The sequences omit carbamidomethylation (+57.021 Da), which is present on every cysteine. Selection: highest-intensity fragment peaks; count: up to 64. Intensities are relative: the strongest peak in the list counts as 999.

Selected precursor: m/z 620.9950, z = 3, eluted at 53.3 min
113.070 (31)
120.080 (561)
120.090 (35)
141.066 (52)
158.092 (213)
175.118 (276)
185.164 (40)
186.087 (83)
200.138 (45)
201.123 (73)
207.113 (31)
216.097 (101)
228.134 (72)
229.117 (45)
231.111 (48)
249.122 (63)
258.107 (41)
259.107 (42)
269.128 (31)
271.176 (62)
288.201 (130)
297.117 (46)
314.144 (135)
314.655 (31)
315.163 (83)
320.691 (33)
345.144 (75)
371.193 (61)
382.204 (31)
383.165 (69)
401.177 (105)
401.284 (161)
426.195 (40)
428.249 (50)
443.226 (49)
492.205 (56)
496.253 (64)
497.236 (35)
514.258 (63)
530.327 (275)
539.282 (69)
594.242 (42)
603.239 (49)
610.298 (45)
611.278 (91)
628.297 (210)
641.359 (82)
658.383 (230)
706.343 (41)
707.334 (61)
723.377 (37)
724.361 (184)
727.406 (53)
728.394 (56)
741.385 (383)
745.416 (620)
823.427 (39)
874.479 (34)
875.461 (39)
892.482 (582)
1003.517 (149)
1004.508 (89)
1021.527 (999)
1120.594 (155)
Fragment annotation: 1021.527 y8+, 745.416 y6+, 892.482 y7+, 120.080 F immonium, 741.385 b7+, 175.118 y1+, 530.327 y4+, 658.383 y5+, 158.092 a2+, 628.297 b6+, 724.361 b7-NH3+, 401.284 y3+, 1120.594 y9+, 1003.517 y8-H2O+, 314.144 b3+, 288.201 y2+, 401.177 b4+, 216.097 internal-QS, 611.278 b6-NH3+, 1004.508 y8-NH3+, 186.087 b2+, 315.163 internal-SLN, 641.359 y5-NH3+, 201.123 internal-SL, 228.134 internal-LN, 383.165 b4-H2O+, 496.253 b5-H2O+, 514.258 b5+, 271.176 y2-NH3+, 371.193 internal-QEI, 728.394 y6-NH3+, 492.205 internal-EFSQ, 727.406 y6-H2O+, 428.249 internal-SLNL, 297.117 b3-NH3+, 229.117 internal-VE, 200.138 internal-LN-CO, 258.107 internal-QE, 875.461 y7-NH3+, 823.427 b8-NH3+, 723.377 b7-H2O+, 497.236 b5-NH3+, 874.479 y7-H2O+, 320.691 y5-H2O++
ID: NAQSLNLVEFSQEIIR (99%)
Mods: none; Theoretical neutral mass: 1859.9741 Da; Mass error: -5.9 ppm; Cleavages seen: 14 of 15; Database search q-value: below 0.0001; Precursor neutral mass: 1859.963 Da

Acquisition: Digestion was done with trypsin. Instrument: Orbitrap Exploris 480, HCD.